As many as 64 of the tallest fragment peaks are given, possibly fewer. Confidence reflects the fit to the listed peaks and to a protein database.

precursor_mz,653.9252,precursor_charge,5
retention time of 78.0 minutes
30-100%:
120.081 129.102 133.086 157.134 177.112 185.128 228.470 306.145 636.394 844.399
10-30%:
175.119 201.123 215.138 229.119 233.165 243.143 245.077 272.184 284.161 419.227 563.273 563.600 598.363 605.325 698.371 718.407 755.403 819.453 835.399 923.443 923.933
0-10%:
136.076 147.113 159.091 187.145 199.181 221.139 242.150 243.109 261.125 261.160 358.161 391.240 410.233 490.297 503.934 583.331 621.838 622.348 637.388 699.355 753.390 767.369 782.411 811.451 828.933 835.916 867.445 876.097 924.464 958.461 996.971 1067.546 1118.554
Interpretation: ALEDLVDFKELFSAPGHTEESMTIDKNTK
Chance of being right: 90%
Chemical formula: C143H225N35O50S
Share of listed intensity explained: 41%
Protein: Proliferation marker protein Ki-67 (MKI67, P46013)
Residues: 2555-2583
Organism: Homo sapiens
Neutral mass: 3264.590 Da
Peak labels: 157.134 [a2+], 120.081 [imm. F], 844.399 [y15++], 306.145 [internal FSA], 185.128 [b2+], 129.102 [y1-H2O+], 419.227 [internal LFSA], 605.325 [y5+], 923.443 [y17++], 835.399 [y15-H2O++], 819.453 [y7+], 563.273 [y15+++], 718.407 [y6+], 996.971 [y18++], 358.161 [internal LED], 490.297 [y4+], 767.369 [y13++], 147.113 [y1+], 410.233 [y7++]

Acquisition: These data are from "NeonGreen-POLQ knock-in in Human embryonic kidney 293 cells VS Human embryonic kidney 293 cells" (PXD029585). Species sampled: Homo sapiens. The sample: strain: HEK-293T; material: nuclear extract; extract: mNeonGreen-Trap immunoprecipitation. The protein sample was treated with trypsin for digestion. For these measurements the instrument was Orbitrap Exploris 480 and fragmentation was done by HCD.